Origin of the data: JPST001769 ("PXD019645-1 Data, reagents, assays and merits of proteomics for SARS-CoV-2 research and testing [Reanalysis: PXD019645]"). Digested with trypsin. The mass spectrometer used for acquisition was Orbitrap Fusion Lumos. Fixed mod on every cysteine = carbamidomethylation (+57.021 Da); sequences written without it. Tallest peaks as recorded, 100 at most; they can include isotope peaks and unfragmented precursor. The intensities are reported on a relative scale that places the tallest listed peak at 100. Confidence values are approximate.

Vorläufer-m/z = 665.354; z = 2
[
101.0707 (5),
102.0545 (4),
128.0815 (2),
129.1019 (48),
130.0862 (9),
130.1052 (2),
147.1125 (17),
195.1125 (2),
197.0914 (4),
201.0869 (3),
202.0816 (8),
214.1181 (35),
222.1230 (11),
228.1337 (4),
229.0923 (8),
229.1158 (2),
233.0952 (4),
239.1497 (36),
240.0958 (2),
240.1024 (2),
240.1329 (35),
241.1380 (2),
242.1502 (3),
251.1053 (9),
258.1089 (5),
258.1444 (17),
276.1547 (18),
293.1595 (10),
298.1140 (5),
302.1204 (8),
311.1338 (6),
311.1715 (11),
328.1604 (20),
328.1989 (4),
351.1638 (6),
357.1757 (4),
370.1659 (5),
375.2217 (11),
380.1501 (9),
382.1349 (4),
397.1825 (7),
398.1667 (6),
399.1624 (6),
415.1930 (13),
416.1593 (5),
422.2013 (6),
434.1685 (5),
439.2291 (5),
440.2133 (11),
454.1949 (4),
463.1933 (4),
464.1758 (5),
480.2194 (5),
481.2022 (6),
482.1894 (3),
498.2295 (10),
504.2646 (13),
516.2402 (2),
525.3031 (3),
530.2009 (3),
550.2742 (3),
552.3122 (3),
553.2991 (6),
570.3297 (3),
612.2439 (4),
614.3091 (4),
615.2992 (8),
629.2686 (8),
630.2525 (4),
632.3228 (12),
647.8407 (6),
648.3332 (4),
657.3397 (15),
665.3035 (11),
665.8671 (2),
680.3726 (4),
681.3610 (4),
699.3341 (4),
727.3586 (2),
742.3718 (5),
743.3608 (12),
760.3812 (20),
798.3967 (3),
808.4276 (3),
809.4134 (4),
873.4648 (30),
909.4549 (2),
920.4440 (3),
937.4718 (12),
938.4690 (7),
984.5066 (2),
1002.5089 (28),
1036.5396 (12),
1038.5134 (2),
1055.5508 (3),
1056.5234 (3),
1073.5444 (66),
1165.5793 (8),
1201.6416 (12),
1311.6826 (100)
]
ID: QKAELQQEVEK [99%]
Modifications: none
Monoisotopic mass: 1328.6936 Da
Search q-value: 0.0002
Residues the ladder does not order: none
Annotation:
a_1	101.07
imm. E	102.05
y_1-H2O	129.10
y_1-NH3	130.09
y_1-H2O M+1	130.11
y_1	147.11
internal AE	201.09
internal EV	229.12
b_2-H2O	239.15
internal QE-H2O	240.10
b_2-NH3	240.13
b_2-NH3 M+1	241.14
internal LQ	242.15
internal QE	258.11
y_2-H2O	258.14
y_2	276.15
b_3-NH3	311.17
b_3	328.20
internal QEV	357.18
y_3	375.22
b_4-H2O	439.23
b_4-NH3	440.21
y_4	504.26
b_5-H2O	552.31
b_5-NH3	553.30
y_5-H2O	614.31
y_5-NH3	615.30
y_5	632.32
b_6-H2O	680.37
b_6-NH3	681.36
y_6-H2O	742.37
y_6-NH3	743.36
y_6	760.38
b_7-H2O	808.43
b_7-NH3	809.41
y_7	873.46
b_8-H2O	937.47
b_8-H2O M+1	938.47
y_8	1002.51
b_9-H2O	1036.54
y_9-NH3	1056.52
y_9	1073.54
b_10-H2O	1165.58
y_10	1201.64